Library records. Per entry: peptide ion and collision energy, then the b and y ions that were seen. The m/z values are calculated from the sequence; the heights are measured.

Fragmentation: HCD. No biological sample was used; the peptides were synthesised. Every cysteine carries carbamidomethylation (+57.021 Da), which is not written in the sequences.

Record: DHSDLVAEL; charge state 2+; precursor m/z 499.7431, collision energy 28
132.102 72 = y1
253.093 9 = b2
261.145 13 = y2
332.182 7 = y3
334.156 6 = b6²⁺
340.125 5 = b3
369.674 4 = b7²⁺
455.152 18 = b4
568.236 70 = b5
667.305 100 = b6
738.342 85 = b7
867.384 38 = b8

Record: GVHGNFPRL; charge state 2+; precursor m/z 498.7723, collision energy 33
132.102 1 = y1
157.097 3 = b2
288.203 1 = y2
294.156 15 = b3
351.178 3 = b4
355.174 4 = b7²⁺
385.256 8 = y3
420.727 100 = y7²⁺
433.225 1 = b8²⁺
465.220 2 = b5
470.262 2 = y8²⁺
532.324 8 = y4
612.289 3 = b6
646.367 16 = y5
703.389 99 = y6
840.448 18 = y7

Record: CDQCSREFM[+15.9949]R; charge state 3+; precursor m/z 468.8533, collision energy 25
175.119 3 = y1
235.115 1 = y3²⁺
276.065 22 = b2
322.154 2 = y2
377.687 8 = y5²⁺
404.123 7 = b3
404.147 2 = b6²⁺
421.203 30 = y6²⁺
469.223 16 = y3
501.218 54 = y7²⁺
564.154 1 = b4
565.247 100 = y8²⁺
598.265 4 = y4
615.720 1 = b9²⁺
622.761 77 = y9²⁺

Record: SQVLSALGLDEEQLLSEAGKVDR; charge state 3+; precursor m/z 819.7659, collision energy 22
216.098 63 = b2
315.166 60 = b3
389.214 7 = y3
428.250 20 = b4
515.282 6 = b5
586.320 8 = b6
699.404 29 = b7
794.894 12 = y14²⁺
851.436 14 = y15²⁺
879.947 100 = y16²⁺
936.489 56 = y17²⁺
972.008 40 = y18²⁺
1015.524 91 = y19²⁺
1072.066 72 = y20²⁺
1121.600 55 = y21²⁺

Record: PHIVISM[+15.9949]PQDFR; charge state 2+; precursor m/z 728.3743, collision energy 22
235.119 100 = b2
322.187 46 = y2
348.203 28 = b3
447.271 24 = b4
560.355 32 = b5
662.326 27 = y5
679.848 24 = y11²⁺
794.423 30 = b7
809.361 7 = y6
896.393 36 = y7
1009.477 24 = y8
1108.546 49 = y9
1134.561 21 = b10
1221.630 43 = y10

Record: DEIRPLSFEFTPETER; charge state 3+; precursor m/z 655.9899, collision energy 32
175.119 9 = y1
245.077 8 = b2
304.162 1 = y2
316.156 35 = y5²⁺
358.161 1 = b3
366.680 5 = y6²⁺
405.209 12 = y3
406.219 2 = b7²⁺
479.753 2 = b8²⁺
514.262 8 = b4
534.252 11 = y4
544.275 4 = b9²⁺
611.315 1 = b5
617.809 1 = b10²⁺
631.305 100 = y5
668.333 3 = b11²⁺
724.399 6 = b6
732.352 23 = y6
804.904 2 = y13²⁺
811.431 19 = b7
879.421 22 = y7
958.499 18 = b8
1008.463 5 = y8
1087.542 41 = b9
1155.532 1 = y9
1234.610 8 = b10
1242.564 1 = y10
1335.658 3 = b11

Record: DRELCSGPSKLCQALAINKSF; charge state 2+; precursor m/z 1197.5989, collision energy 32
272.135 9 = b2
381.213 51 = y3
401.178 13 = b3
495.256 48 = y4
514.262 32 = b4
608.340 26 = y5
622.309 5 = b11²⁺
674.293 35 = b5
679.377 46 = y6
702.324 6 = b12²⁺
761.325 33 = b6
766.353 11 = b13²⁺
792.461 18 = y7
801.872 30 = b14²⁺
818.346 48 = b7
858.414 45 = b15²⁺
863.499 11 = y8
893.932 98 = b16²⁺
950.474 62 = b17²⁺
1002.431 23 = b9
1007.496 63 = b18²⁺
1071.543 100 = b19²⁺
1115.059 52 = b20²⁺
1130.526 45 = b10
1140.085 35 = y20²⁺
1151.588 13 = y10
1243.610 28 = b11

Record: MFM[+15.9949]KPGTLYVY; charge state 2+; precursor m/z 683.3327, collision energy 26
182.081 50 = y1
279.116 22 = b2
281.150 64 = y2
426.152 25 = b3
444.213 4 = y3
461.730 21 = b8²⁺
543.262 98 = b9²⁺
554.247 12 = b4
592.796 44 = b10²⁺
617.812 8 = y10²⁺
809.368 8 = b7
812.419 21 = y7
922.453 50 = b8
940.514 22 = y8
1085.516 100 = b9
1087.549 32 = y9
1184.584 23 = b10
1234.618 4 = y10

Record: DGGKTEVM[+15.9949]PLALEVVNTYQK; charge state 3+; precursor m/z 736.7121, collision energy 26
147.113 22 = y1
358.172 5 = b4
417.687 62 = b8²⁺
438.235 8 = y3
466.213 37 = b9²⁺
522.755 45 = b10²⁺
558.274 69 = b11²⁺
614.816 23 = b12²⁺
653.325 43 = y5
679.337 35 = b13²⁺
687.331 45 = b7
687.885 20 = y12²⁺
728.871 17 = b14²⁺
752.394 66 = y6
834.366 100 = b8
851.462 55 = y7
875.458 7 = y15²⁺
980.505 74 = y8
1044.503 8 = b10
1093.589 54 = y9
1115.540 38 = b11
1164.626 60 = y10
1357.667 7 = b13

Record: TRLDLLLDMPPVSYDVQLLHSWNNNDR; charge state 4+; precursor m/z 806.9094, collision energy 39
175.119 100 = y1
186.124 5 = b3²⁺
486.267 11 = b4
518.232 16 = y4
521.726 18 = y8²⁺
599.351 12 = b5
632.275 21 = y5
712.435 13 = b6
748.374 15 = y12²⁺
807.932 20 = b14²⁺
818.354 31 = y6
887.419 10 = y14²⁺
905.386 82 = y7
914.979 9 = b16²⁺
930.935 25 = y15²⁺
940.546 36 = b8
1028.995 13 = y17²⁺
1042.445 87 = y8
1155.529 49 = y9
1168.639 23 = b10
1268.613 37 = y10
1396.672 21 = y11

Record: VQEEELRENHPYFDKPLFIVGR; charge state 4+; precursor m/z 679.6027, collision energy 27
175.119 7 = y1
228.134 23 = b2
331.209 7 = y3
401.253 15 = y7²⁺
444.293 23 = y4
484.606 28 = y12³⁺
530.293 7 = y13³⁺
568.307 14 = y14³⁺
591.361 31 = y5
632.799 24 = b10²⁺
677.880 9 = y11²⁺
701.050 7 = y17³⁺
704.445 12 = y6
709.016 15 = b17³⁺
726.406 67 = y12²⁺
758.039 10 = b18³⁺
787.078 12 = y19³⁺
801.498 22 = y7
830.092 100 = y20³⁺
836.392 8 = b13²⁺
872.778 31 = y21³⁺
893.905 15 = b14²⁺
957.953 35 = b15²⁺
1013.490 7 = b8
1264.592 12 = b10

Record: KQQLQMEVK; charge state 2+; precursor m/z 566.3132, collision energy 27
147.113 57 = y1
246.181 100 = y2
257.161 15 = b2
375.224 12 = y3
379.205 5 = b6²⁺
385.219 10 = b3
443.726 13 = b7²⁺
493.260 40 = b8²⁺
498.303 7 = b4
502.266 15 = y8²⁺
506.264 24 = y4
626.362 16 = b5
634.323 24 = y5
747.407 37 = y6
757.403 20 = b6
875.466 99 = y7
886.445 84 = b7
985.514 62 = b8
1003.524 100 = y8

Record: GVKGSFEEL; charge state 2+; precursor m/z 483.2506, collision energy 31
132.102 100 = y1
157.097 8 = b2
261.145 6 = y2
285.192 3 = b3
342.214 5 = b4
353.182 3 = b7²⁺
429.246 18 = b5
576.314 31 = b6
705.357 38 = b7
809.404 21 = y7
834.399 27 = b8